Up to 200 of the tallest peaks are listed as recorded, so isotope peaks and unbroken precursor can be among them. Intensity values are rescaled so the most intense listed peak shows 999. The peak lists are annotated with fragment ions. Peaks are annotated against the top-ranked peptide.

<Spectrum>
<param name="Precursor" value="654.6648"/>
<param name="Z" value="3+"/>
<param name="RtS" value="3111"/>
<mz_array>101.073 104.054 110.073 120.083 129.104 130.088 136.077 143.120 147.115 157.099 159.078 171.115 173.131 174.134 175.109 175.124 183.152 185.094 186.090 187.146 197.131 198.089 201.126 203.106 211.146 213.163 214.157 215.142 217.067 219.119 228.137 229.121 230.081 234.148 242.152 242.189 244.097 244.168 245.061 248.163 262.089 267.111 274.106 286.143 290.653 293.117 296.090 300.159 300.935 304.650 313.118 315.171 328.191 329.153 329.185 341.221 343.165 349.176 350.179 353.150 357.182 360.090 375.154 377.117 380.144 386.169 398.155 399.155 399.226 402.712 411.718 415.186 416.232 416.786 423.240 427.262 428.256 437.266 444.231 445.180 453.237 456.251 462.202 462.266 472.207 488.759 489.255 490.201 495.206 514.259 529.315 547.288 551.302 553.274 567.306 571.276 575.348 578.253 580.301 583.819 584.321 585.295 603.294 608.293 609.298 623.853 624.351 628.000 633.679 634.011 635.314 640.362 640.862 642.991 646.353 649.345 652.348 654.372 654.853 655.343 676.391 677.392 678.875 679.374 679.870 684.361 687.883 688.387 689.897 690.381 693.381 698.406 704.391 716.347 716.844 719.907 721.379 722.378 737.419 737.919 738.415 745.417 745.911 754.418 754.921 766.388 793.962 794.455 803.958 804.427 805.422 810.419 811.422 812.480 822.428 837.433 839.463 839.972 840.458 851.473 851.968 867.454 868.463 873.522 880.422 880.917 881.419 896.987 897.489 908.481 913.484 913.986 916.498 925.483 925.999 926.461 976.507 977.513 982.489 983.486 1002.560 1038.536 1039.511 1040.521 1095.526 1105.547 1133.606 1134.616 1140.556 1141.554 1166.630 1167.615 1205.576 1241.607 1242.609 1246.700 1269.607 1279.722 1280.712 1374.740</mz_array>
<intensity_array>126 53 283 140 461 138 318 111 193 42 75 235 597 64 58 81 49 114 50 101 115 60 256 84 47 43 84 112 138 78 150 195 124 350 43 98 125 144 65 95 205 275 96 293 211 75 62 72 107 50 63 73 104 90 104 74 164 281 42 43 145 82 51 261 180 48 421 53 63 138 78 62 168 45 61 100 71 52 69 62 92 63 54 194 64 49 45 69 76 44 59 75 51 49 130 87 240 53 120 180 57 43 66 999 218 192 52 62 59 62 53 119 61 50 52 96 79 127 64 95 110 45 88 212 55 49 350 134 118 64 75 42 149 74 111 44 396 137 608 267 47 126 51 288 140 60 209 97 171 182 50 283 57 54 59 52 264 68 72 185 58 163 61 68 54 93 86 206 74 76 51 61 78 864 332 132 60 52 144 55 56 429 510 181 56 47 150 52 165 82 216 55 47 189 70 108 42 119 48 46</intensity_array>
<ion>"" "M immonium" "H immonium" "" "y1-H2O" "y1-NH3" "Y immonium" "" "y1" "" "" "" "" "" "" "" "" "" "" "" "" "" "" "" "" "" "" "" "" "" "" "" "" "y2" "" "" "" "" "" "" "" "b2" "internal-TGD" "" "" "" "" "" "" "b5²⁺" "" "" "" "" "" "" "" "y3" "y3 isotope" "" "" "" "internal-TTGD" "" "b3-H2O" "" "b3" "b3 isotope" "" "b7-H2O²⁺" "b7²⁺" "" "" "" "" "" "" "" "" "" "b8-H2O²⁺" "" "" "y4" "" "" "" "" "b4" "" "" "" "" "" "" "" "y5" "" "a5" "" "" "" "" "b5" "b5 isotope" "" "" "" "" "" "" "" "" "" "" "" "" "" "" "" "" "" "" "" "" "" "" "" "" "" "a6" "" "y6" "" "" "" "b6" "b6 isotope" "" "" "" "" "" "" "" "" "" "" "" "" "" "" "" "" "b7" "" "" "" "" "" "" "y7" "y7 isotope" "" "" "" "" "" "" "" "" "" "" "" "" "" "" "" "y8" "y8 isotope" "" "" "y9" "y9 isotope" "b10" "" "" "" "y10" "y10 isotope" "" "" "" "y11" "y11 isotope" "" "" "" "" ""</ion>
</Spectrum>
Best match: HEMPIITTGDYELLDSK
Assignment confidence: very high, 99%
Could also be: none
Modified residues: none
Molecular formula: C86H136N20O30S
Monoisotopic mass: 1960.9452 Da
Precursor mass error: +13.9 ppm
Backbone bonds with an ion: 15 of 16
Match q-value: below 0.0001
Species: Leuconostoc gelidum
Measured neutral mass: 1960.973 Da
Residues the ladder does not order: H1-E2
Likely interfering peptide: IGDAVEVLKLDGTTQTFR/3 at m/z 655.04, with b2 171.115, b3 286.143, b4 357.182, y3 423.240, b5 456.251, y4 551.302, b6 585.295, y5 652.348, b7 684.361, y7 810.419, y9 1038.536, y10 1166.630, y11 1279.722

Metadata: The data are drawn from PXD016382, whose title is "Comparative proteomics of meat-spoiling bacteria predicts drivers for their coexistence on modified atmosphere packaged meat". The sample: material: bacterial cells; medium: meat simulation medium; time: exponential growth phase. Enzyme used for proteolysis: trypsin. The spectra come from Q Exactive HF-X, and fragmentation was by HCD.